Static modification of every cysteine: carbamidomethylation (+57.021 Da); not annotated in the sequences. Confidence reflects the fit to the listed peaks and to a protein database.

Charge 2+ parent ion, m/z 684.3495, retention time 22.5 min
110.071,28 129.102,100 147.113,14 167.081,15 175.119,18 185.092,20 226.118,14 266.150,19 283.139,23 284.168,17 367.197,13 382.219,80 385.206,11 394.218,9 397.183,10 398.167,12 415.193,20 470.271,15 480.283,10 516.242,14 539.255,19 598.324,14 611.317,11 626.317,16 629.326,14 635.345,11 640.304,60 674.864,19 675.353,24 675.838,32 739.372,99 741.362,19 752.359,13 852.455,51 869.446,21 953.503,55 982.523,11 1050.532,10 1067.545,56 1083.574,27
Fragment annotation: y_1 (175.12); y_4 (539.26); y_5 (640.30); y_6 (739.37); y_7 (852.46); y_8 (953.50); y_9 (1067.55); y_10++ (598.32); b_4 (415.19); b_5 (516.24); b_6 (629.33); b_3-H2O (283.14); b_4-H2O (397.18); b_4-NH3 (398.17); b_6-H2O (611.32); precursor-NH3++ (675.84)
Possible peptides:
- GDKNTIVTSYNR - 99%
Modifications: none
Calculated mass: 1366.6841 Da
Precursor error: +0.3 ppm
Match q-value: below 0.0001
Protein's organism: Nasonia vitripennis
Measured neutral mass: 1366.684 Da
Probably mixed in: PSVTLKDVDQHK/2 at m/z 683.87, with y_1 (147.11); b_2 (185.09); b_4 (385.21); y_7 (869.45); y_8 (982.52); y_9 (1083.57)

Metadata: Species sampled: Nasonia vitripennis. Protease for the digest: trypsin. The instrument was Q Exactive HF.